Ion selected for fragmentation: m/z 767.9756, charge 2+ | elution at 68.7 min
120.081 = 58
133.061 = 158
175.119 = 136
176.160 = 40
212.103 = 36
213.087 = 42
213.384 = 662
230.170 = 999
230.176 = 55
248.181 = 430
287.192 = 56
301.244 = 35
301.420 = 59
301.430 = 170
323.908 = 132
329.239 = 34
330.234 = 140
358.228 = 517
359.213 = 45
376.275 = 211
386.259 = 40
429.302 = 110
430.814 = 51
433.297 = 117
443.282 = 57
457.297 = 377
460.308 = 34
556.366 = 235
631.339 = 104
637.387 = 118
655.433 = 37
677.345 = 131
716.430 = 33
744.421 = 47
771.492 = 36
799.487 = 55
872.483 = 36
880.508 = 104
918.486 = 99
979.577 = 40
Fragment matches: imm. F at 120.081, whole tag at 230.170, b1+ at 287.192, a2+ at 330.234, b2+ at 358.228, y1+ at 376.275, a3+ at 429.302, y2+ at 433.297, b3+ at 457.297, b4+ at 556.366, y4+ at 637.387, b5+ at 655.433, a7+ at 771.492, b7+ at 799.487, y7+ at 880.508, y8+ at 979.577
ID: (tmt)-GAVVVGSVGFGK(tmt) - 0.99
Modifications: a TMT 6/10/11-plex tag on the N-terminus and a TMT 6/10/11-plex tag on K12 | Elemental formula: C65[13C]8H121N15[15N]2O18 | Mass error: +5.3 ppm | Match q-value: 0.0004 | Protein: Protein TANC1 (Tanc1, Q0VGY8) | Organism: Mus musculus

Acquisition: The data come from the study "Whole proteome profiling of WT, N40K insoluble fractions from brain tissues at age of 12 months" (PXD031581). Sample species: Mus musculus. Conditions of this sample: run type: fraction series; material: hippocampus; time: 12 months of age; extract: RIPA-insoluble fraction (8 M urea, 2% SDS); tmt mix: wild type and N40K transgenic; fraction: 29. Protein cleavage by trypsin. MS instrument: Q Exactive HF | fragmentation: HCD.